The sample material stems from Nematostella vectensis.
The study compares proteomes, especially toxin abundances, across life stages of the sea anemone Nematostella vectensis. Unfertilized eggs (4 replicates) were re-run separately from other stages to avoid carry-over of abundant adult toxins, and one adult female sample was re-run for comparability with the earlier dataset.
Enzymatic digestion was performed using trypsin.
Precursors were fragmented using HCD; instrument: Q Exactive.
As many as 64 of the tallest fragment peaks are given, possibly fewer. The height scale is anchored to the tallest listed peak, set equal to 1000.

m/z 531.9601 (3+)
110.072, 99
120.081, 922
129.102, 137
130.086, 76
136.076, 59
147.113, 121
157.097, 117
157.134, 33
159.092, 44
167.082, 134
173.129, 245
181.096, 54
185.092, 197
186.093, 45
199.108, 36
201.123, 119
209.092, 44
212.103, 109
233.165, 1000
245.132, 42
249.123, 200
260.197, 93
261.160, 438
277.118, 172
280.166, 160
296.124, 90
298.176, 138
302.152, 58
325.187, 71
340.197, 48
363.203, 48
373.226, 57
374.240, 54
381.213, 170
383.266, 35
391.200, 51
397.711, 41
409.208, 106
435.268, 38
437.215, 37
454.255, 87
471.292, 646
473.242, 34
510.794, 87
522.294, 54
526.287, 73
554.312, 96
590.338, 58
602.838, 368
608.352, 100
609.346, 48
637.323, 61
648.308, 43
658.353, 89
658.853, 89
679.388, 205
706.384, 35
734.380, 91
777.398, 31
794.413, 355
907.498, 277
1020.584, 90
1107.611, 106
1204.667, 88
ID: IFEPSLLDAHPNLK
Confidence in the match: high
PTMs: none
Cleavages seen: 12 of 13
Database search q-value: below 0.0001
Protein match: glutathione transferase (NEMVEDRAFT_v1g184426, A7S183)
Protein's organism: Nematostella vectensis
Residues the ladder does not order: I1-F2
What each peak is:
m/z 147.11: y1
m/z 260.20: y2
m/z 374.24: y3
m/z 471.29: y4
m/z 608.35: y5
m/z 679.39: y6
m/z 340.20: y6++
m/z 794.41: y7
m/z 397.71: y7++
m/z 907.50: y8
m/z 454.26: y8++
m/z 1020.58: y9
m/z 510.79: y9++
m/z 1107.61: y10
m/z 554.31: y10++
m/z 1204.67: y11
m/z 602.84: y11++
m/z 261.16: b2
m/z 129.10: y1-H2O
m/z 130.09: y1-NH3
m/z 658.35: y12-H2O++
m/z 233.17: a2
m/z 526.29: precursor-NH3+++
m/z 157.10: int PS-CO
m/z 167.08: int PS-H2O
m/z 173.13: int SL-CO
m/z 185.09: int PS
m/z 201.12: int SL
m/z 212.10: int PN
m/z 249.12: int FE-CO
m/z 277.12: int FE
m/z 280.17: int PSL-H2O
m/z 298.18: int PSL
m/z 325.19: int PNL
m/z 437.22: int LDAH
m/z 110.07: H immonium
m/z 120.08: F immonium
m/z 658.85: y12-H2O++ isotope